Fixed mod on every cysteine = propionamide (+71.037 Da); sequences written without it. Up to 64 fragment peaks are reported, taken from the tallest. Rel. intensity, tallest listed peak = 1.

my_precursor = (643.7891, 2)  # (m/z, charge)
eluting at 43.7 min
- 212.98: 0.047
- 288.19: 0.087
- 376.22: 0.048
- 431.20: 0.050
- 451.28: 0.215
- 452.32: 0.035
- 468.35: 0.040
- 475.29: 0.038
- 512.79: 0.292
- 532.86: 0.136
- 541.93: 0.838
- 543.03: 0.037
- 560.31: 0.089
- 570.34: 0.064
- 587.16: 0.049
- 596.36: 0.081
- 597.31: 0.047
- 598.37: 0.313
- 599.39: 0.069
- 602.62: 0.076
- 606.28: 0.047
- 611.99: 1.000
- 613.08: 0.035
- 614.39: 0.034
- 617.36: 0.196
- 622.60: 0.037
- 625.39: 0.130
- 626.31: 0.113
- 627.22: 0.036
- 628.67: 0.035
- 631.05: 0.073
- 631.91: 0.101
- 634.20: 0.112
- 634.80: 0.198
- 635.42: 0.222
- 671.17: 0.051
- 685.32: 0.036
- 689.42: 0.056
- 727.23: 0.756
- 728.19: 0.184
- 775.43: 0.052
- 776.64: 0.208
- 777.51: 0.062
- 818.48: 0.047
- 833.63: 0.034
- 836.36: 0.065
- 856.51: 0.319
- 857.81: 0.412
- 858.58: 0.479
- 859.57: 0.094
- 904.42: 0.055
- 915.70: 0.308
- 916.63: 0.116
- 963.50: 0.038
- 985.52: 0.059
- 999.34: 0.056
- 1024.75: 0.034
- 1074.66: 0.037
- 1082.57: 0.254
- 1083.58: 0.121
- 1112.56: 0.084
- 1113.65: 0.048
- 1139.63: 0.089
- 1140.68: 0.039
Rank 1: M(+15.99)GPEEEFYLR, probability 0.99
Modifications: oxidation on M1
Formula: C57H83N13O19S
Calculated monoisotopic mass: 1285.5649 Da
Precursor mass error: -1.0 ppm
Matched intensity: 46%
Neutral mass: 1285.564 Da
Peak annotations: {"288.19": "y2", "431.20": "b4", "451.28": "y3", "452.32": "y3 isotope", "532.86": "y8-H2O++", "541.93": "y8++", "560.31": "b5", "570.34": "y9++", "598.37": "y4", "599.39": "y4 isotope", "634.80": "prec-H2O++", "689.42": "b6", "727.23": "y5", "728.19": "y5 isotope", "818.48": "b7-H2O", "836.36": "b7", "856.51": "y6", "985.52": "y7", "999.34": "b8", "1082.57": "y8", "1083.58": "y8 isotope", "1112.56": "b9", "1113.65": "b9 isotope", "1139.63": "y9", "1140.68": "y9 isotope"}

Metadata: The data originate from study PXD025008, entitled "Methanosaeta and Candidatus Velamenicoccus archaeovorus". The sample: run type: fraction series; organism: Methanosaeta and Candidatus Velamenicoccus archaeovorus (enrichment culture); material: cells; medium: methanogenic medium with limonene as carbon source; fraction: gel slice 10. The protease used was trypsin. Instrument used: LTQ Orbitrap Velos. Fragmentation used: CID. The fragment scans are low resolution (about ±0.5 m/z).